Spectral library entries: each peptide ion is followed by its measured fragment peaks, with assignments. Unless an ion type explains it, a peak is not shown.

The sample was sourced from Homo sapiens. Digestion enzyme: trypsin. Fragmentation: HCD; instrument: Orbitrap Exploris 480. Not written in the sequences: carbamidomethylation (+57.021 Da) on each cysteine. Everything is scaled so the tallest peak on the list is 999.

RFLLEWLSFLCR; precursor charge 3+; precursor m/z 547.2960
120.081;419 F immonium
159.092;945 W immonium
175.120;421 y1
318.122;98 y2-NH3
335.151;121 y2
448.235;284 y3
530.348;209 b4
595.303;263 y4
631.393;188 a5
659.388;762 b5
682.337;999 y5
795.423;176 y6
817.474;261 a6
845.473;484 b6
Estimated probability: 99%

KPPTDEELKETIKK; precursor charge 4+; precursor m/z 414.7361
129.103;999 y1-H2O
130.087;187 y1-NH3
147.114;173 y1
209.130;61 b2-NH3
226.155;141 b2
275.210;138 y2
373.741;67 y6²⁺
410.479;78 prec-NH3⁴⁺
411.189;118 internal-PPTD
430.286;74 y7²⁺
477.597;80 y12³⁺
477.932;134 y12³⁺+i
485.798;86 y8-H2O²⁺
489.341;79 y4
539.285;104 b5
572.219;65 internal-PTDEE
600.369;91 y5-H2O
618.383;96 y5
667.376;104 y11²⁺
715.898;93 y12²⁺
746.481;68 y6
Estimated probability: 99%

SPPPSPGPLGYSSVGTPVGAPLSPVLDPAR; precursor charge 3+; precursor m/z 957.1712
136.076;177 Y immonium
157.097;145 a2
169.134;257 internal-PV-CO
175.120;64 y1
183.150;107 internal-PL-CO
185.093;119 b2
197.129;117 internal-PV
211.145;88 internal-PL
254.151;258 a3
264.135;42 b3-H2O
282.144;86 b3
325.189;197 internal-GPLG
343.210;713 y3
379.201;63 b4
427.744;49 y8²⁺
458.242;46 y4
466.233;93 b5
532.812;126 y10²⁺
694.902;96 y14²⁺
767.445;327 y7
830.445;99 b9
854.474;237 y8
887.470;90 b10
967.565;55 y9
1047.589;36 y10-NH3
1050.536;80 b11
1064.612;999 y10
1135.659;72 y11
1137.576;67 b12
1192.674;357 y12
1206.585;92 b13-H2O
1224.590;83 b13
1291.746;62 y13
1305.653;46 b14-H2O
1323.657;98 b14
1380.690;36 b15
1381.703;46 b15+i
1388.798;294 y14
1463.714;86 b16-H2O
1464.727;89 b16-H2O+i
1481.741;158 b16
Estimated probability: 99%